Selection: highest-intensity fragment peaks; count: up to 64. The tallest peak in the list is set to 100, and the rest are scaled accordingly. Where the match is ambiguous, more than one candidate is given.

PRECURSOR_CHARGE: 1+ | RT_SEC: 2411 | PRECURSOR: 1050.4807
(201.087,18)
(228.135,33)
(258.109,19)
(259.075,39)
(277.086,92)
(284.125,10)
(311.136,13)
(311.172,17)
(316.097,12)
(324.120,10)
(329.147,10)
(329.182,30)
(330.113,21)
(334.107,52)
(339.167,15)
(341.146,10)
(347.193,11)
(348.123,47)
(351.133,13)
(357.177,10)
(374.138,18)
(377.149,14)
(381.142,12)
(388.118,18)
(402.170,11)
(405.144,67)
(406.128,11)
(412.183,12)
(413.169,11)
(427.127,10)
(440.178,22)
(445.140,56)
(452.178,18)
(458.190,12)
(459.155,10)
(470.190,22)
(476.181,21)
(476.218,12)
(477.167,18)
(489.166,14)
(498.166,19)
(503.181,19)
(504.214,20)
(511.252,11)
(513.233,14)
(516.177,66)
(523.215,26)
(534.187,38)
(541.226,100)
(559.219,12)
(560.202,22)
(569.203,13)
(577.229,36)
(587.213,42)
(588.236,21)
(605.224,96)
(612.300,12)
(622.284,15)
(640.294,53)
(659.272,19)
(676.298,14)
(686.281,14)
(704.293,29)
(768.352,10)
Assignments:
347.193 → y3 +QSI
201.087 → b2 +AE
348.123 → b3 +M[+15.9949]
477.167 → b4 +E
534.187 → b5 +G
605.224 → b6 +A
704.293 → b7 +V
329.182 → y3-H2O
284.125 → b3-CH4SO
413.169 → b4-CH4SO
470.190 → b5-CH4SO
516.177 → b5-H2O
541.226 → b6-CH4SO
587.213 → b6-H2O
640.294 → b7-CH4SO
686.281 → b7-H2O
768.352 → b8-CH4SO
577.229 → a6
676.298 → a7
228.135 → int(GAV)
258.109 → int(EGA)
316.097 → int(M[+15.9949]EG-H2O)
334.107 → int(M[+15.9949]EG)
357.177 → int(EGAV)
388.118 → int(EM[+15.9949]E-H2O)
405.144 → int(M[+15.9949]EGA)
406.128 → int(EM[+15.9949]E)
Ranked matches:
- AEM[+15.9949]EGAVQSI, 0.99
Chemical formula: C42H71N11O18S; Precursor mass error: +3.3 ppm; Matched intensity: 56%; Backbone bonds with an ion: 6 of 9; Species: Homo sapiens; Measured neutral mass: 1049.473 Da

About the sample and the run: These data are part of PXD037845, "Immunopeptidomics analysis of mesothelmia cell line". Organism of origin: Homo sapiens. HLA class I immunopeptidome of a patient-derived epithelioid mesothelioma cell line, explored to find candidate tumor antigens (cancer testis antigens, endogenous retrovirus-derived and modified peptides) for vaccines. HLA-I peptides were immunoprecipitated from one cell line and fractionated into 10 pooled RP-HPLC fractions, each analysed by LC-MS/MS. The workflow contained no protease digestion step. Mass spectrometer: Orbitrap Fusion.